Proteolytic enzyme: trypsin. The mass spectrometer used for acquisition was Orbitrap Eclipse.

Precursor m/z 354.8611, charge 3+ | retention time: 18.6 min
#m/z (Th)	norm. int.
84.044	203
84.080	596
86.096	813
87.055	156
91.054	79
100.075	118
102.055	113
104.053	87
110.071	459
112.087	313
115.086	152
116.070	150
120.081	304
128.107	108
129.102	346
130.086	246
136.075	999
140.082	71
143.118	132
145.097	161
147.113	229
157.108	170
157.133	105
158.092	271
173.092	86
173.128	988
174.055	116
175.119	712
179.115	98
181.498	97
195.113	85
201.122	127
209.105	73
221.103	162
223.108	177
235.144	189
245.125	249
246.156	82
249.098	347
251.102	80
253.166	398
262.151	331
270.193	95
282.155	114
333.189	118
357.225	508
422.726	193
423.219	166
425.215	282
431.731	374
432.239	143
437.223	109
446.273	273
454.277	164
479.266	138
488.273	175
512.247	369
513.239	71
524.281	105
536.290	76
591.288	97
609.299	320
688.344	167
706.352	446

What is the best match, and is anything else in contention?
  SLRPPSYSR	99%

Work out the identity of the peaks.
175.119 y1 | 262.151 y2 | 425.215 y3 | 512.247 y4 | 609.299 y5 | 706.352 y6 | 431.731 y7^2+ | 488.273 y8^2+ | 201.122 b2 | 357.225 b3 | 179.115 b3^2+ | 454.277 b4 | 157.108 y1-H2O | 158.092 y1-NH3 | 245.125 y2-NH3 | 591.288 y5-H2O | 688.344 y6-H2O | 422.726 y7-H2O^2+ | 423.219 y7-NH3^2+ | 479.266 y8-H2O^2+ | 173.128 a2 | 195.113 int(PP) | 223.108 int(SY-CO) | 251.102 int(SY) | 270.193 int(LR) | 86.096 imm L/I | 112.087 imm R-NH3 | 136.075 imm Y

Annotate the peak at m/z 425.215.
What appears at m/z 425.215 is y3, namely the last 3 residues (YSR), charge 1+.

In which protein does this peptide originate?
Protein SEY1 homolog (TGME49_314970, S8G2I6), residues 265 to 273.

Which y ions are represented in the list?
y1, y2, y3, y4, y5, y6, y7 and y8.

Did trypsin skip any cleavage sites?
It has none.